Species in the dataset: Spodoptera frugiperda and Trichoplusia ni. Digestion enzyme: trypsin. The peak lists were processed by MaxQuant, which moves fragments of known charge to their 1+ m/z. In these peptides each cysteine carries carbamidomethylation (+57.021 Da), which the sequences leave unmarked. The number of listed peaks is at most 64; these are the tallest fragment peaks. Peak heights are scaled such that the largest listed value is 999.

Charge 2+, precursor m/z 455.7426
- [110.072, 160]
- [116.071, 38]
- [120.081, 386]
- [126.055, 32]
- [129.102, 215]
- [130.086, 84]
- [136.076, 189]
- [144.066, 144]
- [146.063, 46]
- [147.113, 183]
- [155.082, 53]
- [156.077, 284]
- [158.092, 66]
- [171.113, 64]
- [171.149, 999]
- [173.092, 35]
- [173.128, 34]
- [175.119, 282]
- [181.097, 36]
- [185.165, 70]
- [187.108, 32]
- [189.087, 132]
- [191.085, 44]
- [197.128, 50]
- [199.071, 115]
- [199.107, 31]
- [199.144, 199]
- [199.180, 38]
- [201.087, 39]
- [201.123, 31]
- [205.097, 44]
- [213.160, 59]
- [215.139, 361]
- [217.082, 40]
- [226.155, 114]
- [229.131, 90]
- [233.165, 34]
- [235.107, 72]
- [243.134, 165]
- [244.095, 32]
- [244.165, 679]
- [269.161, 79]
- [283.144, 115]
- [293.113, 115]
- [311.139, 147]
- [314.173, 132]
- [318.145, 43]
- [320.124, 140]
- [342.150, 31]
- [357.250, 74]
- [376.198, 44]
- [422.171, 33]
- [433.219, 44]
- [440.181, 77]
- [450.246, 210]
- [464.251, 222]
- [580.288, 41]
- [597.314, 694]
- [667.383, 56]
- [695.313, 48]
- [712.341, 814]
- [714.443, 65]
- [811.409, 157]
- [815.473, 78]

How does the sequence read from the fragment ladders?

The neutral mass calculated from the precursor m/z 455.7426 and charge 2+ is 909.471 Da.

The y series goes from the C-terminus, and its starting value is water plus a proton (19.018):
y1 175.119: +156.101 = R
y? 450.246: +275.127 = a gap that fits F + Q, or K + M(+15.99) (order open)
y? 597.314: +147.068 = F
y? 712.341: +115.027 = D
y? 811.409: +99.068 = V
MH+ exceeds the last y ion by 99.07, corresponding to V

b series read N-terminus first; origin at a proton (1.007):
b2 199.144: +198.137 = a gap consistent with V + V
b3 314.173: +115.029 = D

Putting the steps together: VVDF(275.127 Da)R. This is not a full sequence.

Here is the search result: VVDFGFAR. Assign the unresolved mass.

GFA accounts for the 275.127 gap (calc. 275.127).
Its calculated mass is 909.471 Da, and the precursor gives 909.471.

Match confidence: 99%
Identified fragments:
  171.149 a2
  712.341 y6
  597.314 y5
  120.081 imm F
  175.119 y1
  450.246 y4
  199.144 b2
  811.409 y7
  320.124 DFG internal
  314.173 b3
  229.131 y2-NH3
  158.092 y1-NH3
  695.313 y6-NH3
  433.219 y4-NH3
  376.198 y3-NH3
  205.097 FG internal
  580.288 y5-NH3